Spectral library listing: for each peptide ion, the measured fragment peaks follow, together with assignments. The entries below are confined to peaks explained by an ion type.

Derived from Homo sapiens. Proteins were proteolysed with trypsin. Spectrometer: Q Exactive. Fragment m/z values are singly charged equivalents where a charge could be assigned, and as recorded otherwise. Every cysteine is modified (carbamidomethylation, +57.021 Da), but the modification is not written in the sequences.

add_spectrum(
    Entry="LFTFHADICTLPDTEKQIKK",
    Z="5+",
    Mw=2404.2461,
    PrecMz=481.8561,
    mz=np.array([185.09,213.09,233.16,257.20,261.16,275.21,285.13,314.13,324.13,362.87,363.21,370.25,386.18,388.29,437.22,443.18,457.22,471.20,486.28,487.25,498.34,499.33,516.35,533.25,571.27,644.45,646.33,699.33,717.37,773.48,814.39,832.40,874.54,945.48,989.56,1068.61,1086.62]),
    intensity=np.array([20,29,58,4,16,14,5,9,25,4,5,9,12,7,3,8,3,6,3,18,3,7,9,2,10,17,5,14,4,7,15,85,37,33,44,12,100]),
    assignment=["internal-PD-CO","internal-PD","a2","y2-H2O","b2","y2","internal-FH","internal-PDT","internal-HAD","y9+++","y9+++ iso1","internal-KQI","internal-TFH","y3","internal-HADI","internal-PDTE","internal-TFHA","internal-FHAD","y8-H2O++","internal-TEKQ","y4-H2O","y4-NH3","y4","internal-FTFH","internal-PDTEK","y5","b5","internal-PDTEKQ","b6","y6","b7-H2O","b7","y7","b8","y8","y9-H2O","y9"]
)
Reliability: 99%